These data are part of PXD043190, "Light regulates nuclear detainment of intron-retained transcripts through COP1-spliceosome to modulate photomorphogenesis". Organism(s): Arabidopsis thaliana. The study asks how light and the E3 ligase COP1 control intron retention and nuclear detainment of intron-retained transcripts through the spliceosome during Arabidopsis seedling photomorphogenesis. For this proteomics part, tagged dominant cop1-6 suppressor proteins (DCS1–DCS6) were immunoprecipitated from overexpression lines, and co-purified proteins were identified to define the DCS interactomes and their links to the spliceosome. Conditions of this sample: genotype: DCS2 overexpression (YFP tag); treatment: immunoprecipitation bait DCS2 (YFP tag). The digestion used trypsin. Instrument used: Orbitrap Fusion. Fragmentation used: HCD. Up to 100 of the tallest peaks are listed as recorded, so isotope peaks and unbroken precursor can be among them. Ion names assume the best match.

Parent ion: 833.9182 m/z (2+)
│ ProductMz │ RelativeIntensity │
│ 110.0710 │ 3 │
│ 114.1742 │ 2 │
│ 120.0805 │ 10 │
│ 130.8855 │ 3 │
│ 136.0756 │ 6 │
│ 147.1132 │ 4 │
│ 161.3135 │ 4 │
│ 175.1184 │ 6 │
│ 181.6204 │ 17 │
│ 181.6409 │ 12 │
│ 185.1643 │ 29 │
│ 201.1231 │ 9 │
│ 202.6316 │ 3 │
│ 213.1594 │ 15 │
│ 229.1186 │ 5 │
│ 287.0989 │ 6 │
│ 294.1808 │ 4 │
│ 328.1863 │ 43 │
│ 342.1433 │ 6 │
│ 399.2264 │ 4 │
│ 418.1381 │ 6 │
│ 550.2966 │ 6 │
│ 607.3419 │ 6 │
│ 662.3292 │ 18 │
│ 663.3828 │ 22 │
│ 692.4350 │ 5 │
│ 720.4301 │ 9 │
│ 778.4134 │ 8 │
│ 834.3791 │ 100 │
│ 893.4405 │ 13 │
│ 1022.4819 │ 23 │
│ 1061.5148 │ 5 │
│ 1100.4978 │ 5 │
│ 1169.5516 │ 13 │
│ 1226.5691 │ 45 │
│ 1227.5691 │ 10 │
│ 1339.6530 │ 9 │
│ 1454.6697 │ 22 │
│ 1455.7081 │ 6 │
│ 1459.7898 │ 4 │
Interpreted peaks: 550.2966: y4 | 663.3828: y5 | 778.4134: y6 | 893.4405: y7 | 1022.4819: y8 | 1169.5516: y9 | 1226.5691: y10 | 1339.6530: y11 | 1454.6697: y12 | 213.1594: b2 | 328.1863: b3 | 185.1643: a2 | 201.1231: internal-DL-CO | 229.1186: internal-DL | 120.0805: immonium F | 1227.5691: y10 iso1
Sequence: LVDLGFEDDIREVF - very high, 99%
Mods: none; Elemental formula: C76H115N17O25; Mass error: -1.9 ppm; Matched intensity: 53%; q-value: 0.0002; From protein: DEAD-box ATP-dependent RNA helicase 35 (RH35, Q9LU46); Neutral mass: 1665.822 Da; Cleavage: one end was not made by the enzyme